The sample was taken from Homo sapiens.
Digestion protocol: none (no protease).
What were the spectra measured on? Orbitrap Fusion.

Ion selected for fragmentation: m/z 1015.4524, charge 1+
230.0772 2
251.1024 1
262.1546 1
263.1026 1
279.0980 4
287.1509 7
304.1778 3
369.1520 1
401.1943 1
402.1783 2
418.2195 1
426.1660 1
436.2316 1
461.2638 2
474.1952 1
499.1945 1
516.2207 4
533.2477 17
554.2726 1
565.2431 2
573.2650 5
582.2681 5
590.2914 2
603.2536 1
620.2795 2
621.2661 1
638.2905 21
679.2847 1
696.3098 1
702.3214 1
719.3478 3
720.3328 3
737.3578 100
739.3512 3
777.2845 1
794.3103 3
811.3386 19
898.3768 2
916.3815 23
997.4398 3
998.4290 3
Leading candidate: YDFRNDSV, probability 99%
Modifications: none | Precursor error: +4.4 ppm | Share of listed intensity explained: 70% | Backbone bonds with an ion: 6 of 7 | Species: Homo sapiens
Peak assignments:
737.3578: y6
811.3386: b6
533.2477: int(DFRN)
582.2681: b4
573.2650: y5-NH3
279.0980: b2
998.4290: p-NH3
997.4398: p-H2O
719.3478: y6-H2O
304.1778: int(FR)
720.3328: y6-NH3
794.3103: b6-NH3
898.3768: b7
565.2431: b4-NH3
590.2914: y5
230.0772: int(ND)
696.3098: b5
251.1024: a2
418.2195: int(FRN)
554.2726: a4
679.2847: b5-NH3
263.1026: int(DF)
426.1660: b3